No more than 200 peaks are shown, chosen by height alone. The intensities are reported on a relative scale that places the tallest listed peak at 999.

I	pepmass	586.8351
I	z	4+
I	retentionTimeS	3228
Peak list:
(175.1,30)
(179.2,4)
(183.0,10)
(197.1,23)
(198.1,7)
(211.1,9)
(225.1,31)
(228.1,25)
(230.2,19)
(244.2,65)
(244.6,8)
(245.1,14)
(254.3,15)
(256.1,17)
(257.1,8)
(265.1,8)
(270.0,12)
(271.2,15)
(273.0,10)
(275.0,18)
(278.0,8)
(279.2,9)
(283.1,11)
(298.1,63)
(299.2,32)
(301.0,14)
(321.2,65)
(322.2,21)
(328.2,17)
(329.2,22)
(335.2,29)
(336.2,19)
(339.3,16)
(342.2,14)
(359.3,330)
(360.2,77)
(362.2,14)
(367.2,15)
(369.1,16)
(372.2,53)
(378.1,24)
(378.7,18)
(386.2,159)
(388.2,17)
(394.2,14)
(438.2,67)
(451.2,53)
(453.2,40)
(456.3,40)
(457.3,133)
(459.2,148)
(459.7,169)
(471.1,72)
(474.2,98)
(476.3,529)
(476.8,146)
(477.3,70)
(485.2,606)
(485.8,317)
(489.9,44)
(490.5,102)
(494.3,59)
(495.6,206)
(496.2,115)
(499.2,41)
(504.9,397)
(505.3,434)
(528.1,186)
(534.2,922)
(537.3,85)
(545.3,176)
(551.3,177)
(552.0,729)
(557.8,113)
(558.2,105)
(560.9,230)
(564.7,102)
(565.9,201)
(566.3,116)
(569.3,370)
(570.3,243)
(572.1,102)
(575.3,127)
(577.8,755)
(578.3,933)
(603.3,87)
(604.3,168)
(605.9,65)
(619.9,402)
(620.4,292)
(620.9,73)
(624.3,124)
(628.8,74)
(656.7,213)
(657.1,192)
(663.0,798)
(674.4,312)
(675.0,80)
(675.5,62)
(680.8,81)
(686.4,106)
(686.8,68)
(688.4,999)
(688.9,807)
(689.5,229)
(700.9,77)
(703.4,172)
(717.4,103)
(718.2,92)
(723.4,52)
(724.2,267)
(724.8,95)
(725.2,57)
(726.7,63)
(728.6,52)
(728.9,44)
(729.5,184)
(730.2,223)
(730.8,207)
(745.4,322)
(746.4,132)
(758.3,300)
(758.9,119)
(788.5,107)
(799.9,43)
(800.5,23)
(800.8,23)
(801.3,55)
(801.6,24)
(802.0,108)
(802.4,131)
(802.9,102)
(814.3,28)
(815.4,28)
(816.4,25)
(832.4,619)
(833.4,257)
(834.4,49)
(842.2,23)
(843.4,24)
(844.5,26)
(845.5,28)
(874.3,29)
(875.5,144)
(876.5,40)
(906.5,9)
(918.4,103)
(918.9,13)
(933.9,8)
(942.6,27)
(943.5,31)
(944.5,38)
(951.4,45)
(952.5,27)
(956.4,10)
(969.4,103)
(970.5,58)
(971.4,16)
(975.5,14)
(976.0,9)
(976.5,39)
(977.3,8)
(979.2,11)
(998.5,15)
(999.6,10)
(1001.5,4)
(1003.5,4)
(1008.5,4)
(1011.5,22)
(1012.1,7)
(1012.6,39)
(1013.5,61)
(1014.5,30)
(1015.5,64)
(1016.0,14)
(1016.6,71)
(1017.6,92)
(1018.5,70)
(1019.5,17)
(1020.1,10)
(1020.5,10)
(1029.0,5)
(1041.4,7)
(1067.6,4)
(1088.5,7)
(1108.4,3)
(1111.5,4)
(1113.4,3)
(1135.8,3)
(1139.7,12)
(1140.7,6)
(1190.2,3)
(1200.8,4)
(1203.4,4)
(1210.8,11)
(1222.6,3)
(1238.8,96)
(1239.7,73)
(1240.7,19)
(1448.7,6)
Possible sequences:
  [TMTpro]-RPLIIAGGGVHHSAAEDALR [0.99]
Modified residues: a TMTpro tag on the N-terminus
Cleavages seen: 10 of 19
Source protein: Epi-inositol hydrolase (KY5_2883c, A0A291Q849)
Location: 239-258
Measured neutral mass: 2343.311 Da
Residues the ladder does not order: P2-V10, A18-L19
Peak labels: {"175.1": "y1", "359.3": "y3", "474.2": "y4", "603.3": "y5", "674.4": "y6", "745.4": "y7", "832.4": "y8", "969.4": "y9", "942.6": "y19(2+)", "1238.8": "b10", "619.9": "b10(2+)", "688.4": "b11(2+)", "505.3": "b12(3+)", "800.5": "b13(2+)", "534.2": "b13(3+)", "663.0": "b17(3+)", "456.3": "y4-18", "457.3": "y4-17", "459.7": "y14(3+) or b11(3+)", "485.2": "y9(2+) or b6(2+)", "724.2": "b19(3+) or y15(2+)", "360.2": "y3 M+1", "746.4": "y7 M+1", "833.4": "y8 M+1", "970.5": "y9 M+1", "1239.7": "b10 M+1"}

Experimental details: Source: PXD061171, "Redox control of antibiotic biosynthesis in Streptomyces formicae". Source species: Streptomyces formicae. Sample conditions: material: whole-cell biomass; medium: SFM agar; time: 5 days growth. The protein sample was treated with trypsin for digestion. Instrument = Orbitrap Eclipse; fragmentation = CID. MS2 resolution: low (0.5 m/z tolerance).